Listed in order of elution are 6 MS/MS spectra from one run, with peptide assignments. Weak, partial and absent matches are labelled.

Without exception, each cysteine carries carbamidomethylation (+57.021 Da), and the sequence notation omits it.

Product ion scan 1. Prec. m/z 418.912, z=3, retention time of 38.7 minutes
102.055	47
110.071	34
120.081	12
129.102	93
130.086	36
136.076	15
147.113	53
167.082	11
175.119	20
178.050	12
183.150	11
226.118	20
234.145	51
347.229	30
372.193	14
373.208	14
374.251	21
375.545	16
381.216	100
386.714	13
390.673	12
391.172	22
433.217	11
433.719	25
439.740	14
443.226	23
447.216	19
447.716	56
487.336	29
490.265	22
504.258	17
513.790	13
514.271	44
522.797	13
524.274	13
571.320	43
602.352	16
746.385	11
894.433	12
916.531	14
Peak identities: 102.06 (Imm-E) | 175.12 (y1) | 183.15 (a2) | 374.25 (y3) | 381.22 (y10^3) | 487.34 (y4) | 513.79 (y9-H2O^2) | 522.80 (y9^2) | 571.32 (y10^2) | 916.53 (y8)
Best hit: LPQEQTALAKR
Match confidence: 99%
Elemental formula: C54H95N17O17

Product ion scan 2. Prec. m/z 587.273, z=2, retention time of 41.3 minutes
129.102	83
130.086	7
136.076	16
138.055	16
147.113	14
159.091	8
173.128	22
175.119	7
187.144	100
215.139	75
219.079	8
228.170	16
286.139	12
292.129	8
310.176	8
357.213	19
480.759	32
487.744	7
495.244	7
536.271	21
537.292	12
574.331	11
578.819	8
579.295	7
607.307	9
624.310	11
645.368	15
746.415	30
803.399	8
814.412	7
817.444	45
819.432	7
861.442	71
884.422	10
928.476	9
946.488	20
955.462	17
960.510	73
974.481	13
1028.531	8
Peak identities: 136.08 (Imm-Y) | 175.12 (y1) | 219.08 (b2) | 884.42 (y7) | 955.46 (y8)
Best hit: AM[+15.9949]AGYTPYQR
Match confidence: 90%
Elemental formula: C51H76N14O16S
Apparently also in the isolation window: VKEPIAPEYK, 2+, precursor 587.33. Ions: 147.11 (y1) | 228.17 (b2) | 310.18 (y2) | 357.21 (b3) | 536.27 (y4) | 607.31 (y5) | 817.44 (y7) | 946.49 (y8)

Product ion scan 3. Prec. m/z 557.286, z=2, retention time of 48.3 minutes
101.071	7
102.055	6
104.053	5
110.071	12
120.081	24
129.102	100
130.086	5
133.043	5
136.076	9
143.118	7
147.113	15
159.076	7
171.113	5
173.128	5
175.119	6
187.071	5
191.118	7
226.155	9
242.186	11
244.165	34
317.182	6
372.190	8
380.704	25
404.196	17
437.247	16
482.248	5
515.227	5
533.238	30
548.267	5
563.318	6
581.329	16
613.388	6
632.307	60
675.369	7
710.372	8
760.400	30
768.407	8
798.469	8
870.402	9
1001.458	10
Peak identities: 101.07 (Imm-Q) | 102.06 (Imm-E) | 129.10 (y1-H2O) | 130.09 (y1-NH3) | 133.04 (Imm-C(cam)) | 147.11 (y1) | 226.16 (y2-H2O) | 242.19 (int(IK)) | 244.17 (y2) | 372.19 (y6-NH3^2) | 380.70 (y6^2) | 404.20 (y3) | 437.25 (y7^2) | 515.23 (y4-H2O) | 533.24 (y4) | 563.32 (b5-H2O) | 581.33 (b5) | 632.31 (y5) | 710.37 (b6) | 760.40 (y6) | 870.40 (b7)
Best hit: [-17.0265]-QEIKVECPK
Match confidence: 99%
Elemental formula: C48H80N12O16S

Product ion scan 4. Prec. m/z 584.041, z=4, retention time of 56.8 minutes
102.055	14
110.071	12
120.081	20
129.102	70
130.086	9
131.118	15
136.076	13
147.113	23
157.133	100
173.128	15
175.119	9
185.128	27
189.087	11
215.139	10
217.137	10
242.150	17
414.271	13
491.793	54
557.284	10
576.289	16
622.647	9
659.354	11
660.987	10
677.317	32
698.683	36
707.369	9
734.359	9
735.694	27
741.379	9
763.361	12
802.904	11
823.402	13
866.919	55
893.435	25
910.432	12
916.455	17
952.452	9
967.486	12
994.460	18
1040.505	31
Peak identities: 102.06 (Imm-E) | 110.07 (Imm-H) | 129.10 (y1-H2O) | 130.09 (y1-NH3) | 136.08 (Imm-Y) | 147.11 (y1) | 157.13 (a2) | 185.13 (b2) | 823.40 (y14^2) | 866.92 (y15^2) | 893.44 (b17^2) | 916.46 (y16^2) | 994.46 (y8)
Best hit: AIESTVSTDGHLKPYEGWTNK
Match confidence: 90%
Elemental formula: C103H157N27O35

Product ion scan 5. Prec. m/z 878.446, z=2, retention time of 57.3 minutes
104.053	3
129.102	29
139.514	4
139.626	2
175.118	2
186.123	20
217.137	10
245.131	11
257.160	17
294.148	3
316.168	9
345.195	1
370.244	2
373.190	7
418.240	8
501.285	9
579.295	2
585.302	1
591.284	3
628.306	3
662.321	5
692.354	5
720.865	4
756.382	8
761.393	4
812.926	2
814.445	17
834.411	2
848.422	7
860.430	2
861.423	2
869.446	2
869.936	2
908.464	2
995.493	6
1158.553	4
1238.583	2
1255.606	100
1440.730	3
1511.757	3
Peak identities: 104.05 (Imm-M) | 175.12 (y1) | 186.12 (int(GK)) | 217.14 (a2) | 245.13 (b2) | 257.16 (int(AGK)) | 316.17 (b3) | 345.20 (a4) | 370.24 (int(LAGK)) | 373.19 (b4) | 501.29 (b5) | 591.28 (y7) | 628.31 (y13^2) | 662.32 (y8) | 692.35 (y14^2) | 720.87 (y15^2) | 756.38 (y16^2) | 812.93 (y17^2) | 848.42 (y10) | 869.45 (precursor-H2O^2) | 869.94 (precursor-NH3^2) | 908.46 (b8) | 995.49 (b9) | 1158.55 (y12) | 1238.58 (y13-NH3) | 1255.61 (y13) | 1440.73 (y15) | 1511.76 (y16)
Best hit: MLAGKPYFSVASGGGTGR
Match confidence: 99%
Elemental formula: C77H122N22O23S

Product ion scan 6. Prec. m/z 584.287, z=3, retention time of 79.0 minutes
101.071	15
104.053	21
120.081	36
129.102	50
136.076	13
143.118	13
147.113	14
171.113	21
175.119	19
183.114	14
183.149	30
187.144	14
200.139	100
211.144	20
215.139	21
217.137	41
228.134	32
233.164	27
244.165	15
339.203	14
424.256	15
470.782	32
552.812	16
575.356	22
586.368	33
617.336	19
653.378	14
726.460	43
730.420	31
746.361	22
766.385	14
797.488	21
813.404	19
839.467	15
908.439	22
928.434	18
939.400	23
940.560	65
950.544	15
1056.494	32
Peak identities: 129.10 (y1-H2O) | 147.11 (y1) | 939.40 (y8)
Best hit: GSNLVEIVSTCNSGWK
Match confidence: 60%

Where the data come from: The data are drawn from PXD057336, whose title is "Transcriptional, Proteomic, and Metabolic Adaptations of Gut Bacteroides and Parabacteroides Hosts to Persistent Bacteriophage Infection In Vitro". Pellets and lyophilized supernatants were lysed in SDS/TEAB, reduced with DTT, alkylated with IAA and trypsin-digested on S-Trap columns. 1D nanoLC-MS/MS ran on a 75 cm C18 column with a 140 min gradient on an Orbitrap Exploris 480, top-15 DDA. The protease used was trypsin. Mass spectrometer: Orbitrap Exploris 480. Fragmentation method: HCD.